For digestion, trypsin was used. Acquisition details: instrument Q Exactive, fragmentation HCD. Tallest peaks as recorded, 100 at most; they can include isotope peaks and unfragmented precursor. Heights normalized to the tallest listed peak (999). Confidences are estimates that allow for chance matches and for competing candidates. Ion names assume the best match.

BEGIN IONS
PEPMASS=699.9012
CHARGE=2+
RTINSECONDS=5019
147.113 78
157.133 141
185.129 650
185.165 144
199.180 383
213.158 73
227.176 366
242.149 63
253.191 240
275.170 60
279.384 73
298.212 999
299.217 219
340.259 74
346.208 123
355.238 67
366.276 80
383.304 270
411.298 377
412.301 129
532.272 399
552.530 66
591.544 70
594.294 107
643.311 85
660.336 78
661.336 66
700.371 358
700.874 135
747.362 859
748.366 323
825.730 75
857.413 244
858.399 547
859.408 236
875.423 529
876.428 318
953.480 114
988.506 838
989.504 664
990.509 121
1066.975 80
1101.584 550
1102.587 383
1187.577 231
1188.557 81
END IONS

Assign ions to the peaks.
* 147.113 = y1 +K
* 275.170 = y2 +Q
* 346.208 = y3 +A
* 532.272 = y5 +GE
* 660.336 = y6 +Q
* 747.362 = y7 +S
* 875.423 = y8 +Q
* 988.506 = y9 +L
* 1101.584 = y10 +I
* 185.129 = b2 +LA
* 298.212 = b3 +I
* 411.298 = b4 +I
* 643.311 = y6-NH3
* 857.413 = y8-H2O
* 858.399 = y8-NH3
* 157.133 = a2
* 383.304 = a4
* 199.180 = int. II-CO
* 227.176 = int. II
* 242.149 = int. LQ
* 340.259 = int. IIL
* 299.217 = b3 13C
* 412.301 = b4 13C
* 661.336 = y6 13C
* 748.366 = y7 13C
* 859.408 = y8-NH3 13C
* 876.428 = y8 13C
* 989.504 = y9 13C
* 990.509 = y9 13C2
* 1102.587 = y10 13C

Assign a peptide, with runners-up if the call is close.
LAIILQSQGEAQK
Conf.: 99%

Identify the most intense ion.
m/z 298.212 is assigned as b3, that is, the first 3 residues (LAI), charge 1+.

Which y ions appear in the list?
y1, y2, y3, y5, y6, y7, y8, y9 and y10.